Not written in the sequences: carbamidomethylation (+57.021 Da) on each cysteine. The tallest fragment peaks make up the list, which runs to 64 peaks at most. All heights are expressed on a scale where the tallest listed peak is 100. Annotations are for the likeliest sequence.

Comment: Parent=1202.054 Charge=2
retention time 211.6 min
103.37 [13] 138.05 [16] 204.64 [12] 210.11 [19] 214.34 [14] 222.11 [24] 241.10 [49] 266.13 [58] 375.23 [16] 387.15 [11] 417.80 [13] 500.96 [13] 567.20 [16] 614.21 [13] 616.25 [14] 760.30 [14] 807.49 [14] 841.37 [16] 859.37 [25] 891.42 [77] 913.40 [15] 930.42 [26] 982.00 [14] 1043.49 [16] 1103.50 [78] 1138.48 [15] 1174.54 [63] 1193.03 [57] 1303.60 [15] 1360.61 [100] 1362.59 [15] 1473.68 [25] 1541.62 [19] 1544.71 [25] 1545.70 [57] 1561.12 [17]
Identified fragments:
375.23,y3
387.15,internal QEE
616.25,b6
760.30,b8
841.37,b9-H2O
859.37,b9
891.42,y7
930.42,b10
1043.49,b11
1103.50,y9
1174.54,y10
1193.03,p-H2O(2+)
1303.60,y11
1360.61,y12
1473.68,y13
1544.71,y14
Possible identities:
1. SAQEEASGVALGEAPDHSYESLR 0.90
Elemental formula: C100H155N29O40
Calculated monoisotopic mass: 2402.0986 Da
Intensity explained: 57%
Cleavages seen: 10 of 22
From protein: Delta(3,5)-Delta(2,4)-dienoyl-CoA isomerase, mitochondrial (ECH1, Q13011)
Protein positions: 37-59
Organism: Homo sapiens
Measured neutral mass: 2402.093 Da
Order not fixed by the main ion series: S1-A6, S7-G8, P15-D16, H17-E20, S21-R23

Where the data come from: The sample material stems from Homo sapiens. The sample: extract: multidrug inhibitor bead kinase enrichment; method: 2 m monolithic silica-C18 column, Q Exactive. The method of fragmentation was HCD.